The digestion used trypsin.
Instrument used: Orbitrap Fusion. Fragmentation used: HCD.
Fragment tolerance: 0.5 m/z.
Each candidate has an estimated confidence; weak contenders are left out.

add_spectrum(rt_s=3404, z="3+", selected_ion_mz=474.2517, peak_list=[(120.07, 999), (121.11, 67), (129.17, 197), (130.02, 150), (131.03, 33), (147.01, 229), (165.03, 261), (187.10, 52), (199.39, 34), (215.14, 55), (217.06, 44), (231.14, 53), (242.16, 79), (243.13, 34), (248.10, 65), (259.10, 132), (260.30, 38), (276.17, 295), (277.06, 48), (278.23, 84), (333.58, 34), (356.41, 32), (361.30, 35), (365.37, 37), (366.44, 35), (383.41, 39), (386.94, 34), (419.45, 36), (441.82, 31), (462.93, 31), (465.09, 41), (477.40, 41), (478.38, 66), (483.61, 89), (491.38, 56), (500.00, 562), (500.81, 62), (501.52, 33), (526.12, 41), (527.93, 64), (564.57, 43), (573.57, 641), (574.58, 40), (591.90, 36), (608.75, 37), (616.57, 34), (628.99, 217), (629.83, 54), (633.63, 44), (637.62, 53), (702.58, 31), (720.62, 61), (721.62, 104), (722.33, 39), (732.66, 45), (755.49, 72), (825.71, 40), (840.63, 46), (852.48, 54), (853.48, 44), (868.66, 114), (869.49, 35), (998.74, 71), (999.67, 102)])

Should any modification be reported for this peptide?
Modifications to report: none.

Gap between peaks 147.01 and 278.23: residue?
gap=131.22; residue=methionine (M); residue mass=131.04

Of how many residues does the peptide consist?
Number of residues: 12.

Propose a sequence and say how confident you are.
FQFPERPGALMK
P(correct): 0.99

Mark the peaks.
120.07 imm F
129.17 y1-H2O
147.01 y1
248.10 a2
259.10 b2-NH3
276.17 b2
278.23 y2
386.94 y7 2+
500.00 y9 2+
573.57 y10 2+
628.99 b11-H2O 2+ or y11-NH3 2+